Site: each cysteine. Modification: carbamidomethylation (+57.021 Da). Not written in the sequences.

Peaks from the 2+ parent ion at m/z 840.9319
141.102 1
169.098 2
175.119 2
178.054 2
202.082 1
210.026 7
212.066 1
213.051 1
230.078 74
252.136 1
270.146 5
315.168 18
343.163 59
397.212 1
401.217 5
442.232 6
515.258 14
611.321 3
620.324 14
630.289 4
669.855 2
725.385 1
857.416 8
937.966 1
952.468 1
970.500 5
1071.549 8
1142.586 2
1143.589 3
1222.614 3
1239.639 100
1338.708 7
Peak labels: y1 = 175.119, y3 = 401.217, y4 = 515.258, y5 = 630.289, y7 = 857.416, y8 = 970.500, y9 = 1071.549, y10 = 1142.586, y11 = 1239.639, y11^2 = 620.324, y12 = 1338.708, y12^2 = 669.855, b2 = 230.078, b3 = 343.163, b4 = 442.232, y11-NH3 = 1222.614, y11-H2O^2 = 611.321, b2-H2O = 212.066, b2-NH3 = 213.051, a2 = 202.082, a3 = 315.168, int. PA-CO = 141.102, int. PA = 169.098, int. PAT-H2O = 252.136, int. PAT = 270.146
What it could be:
  DNIVPATINLDNPER (confident, 99%)
Modifications: none; Elemental formula: C71H117N21O26; Mass error: +0.8 ppm; Precursor neutral mass: 1679.849 Da; Order not fixed by the main ion series: D1-N2, N9-L10, P13-E14

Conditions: Proteins were proteolysed with trypsin. Instrument for these spectra: Q Exactive.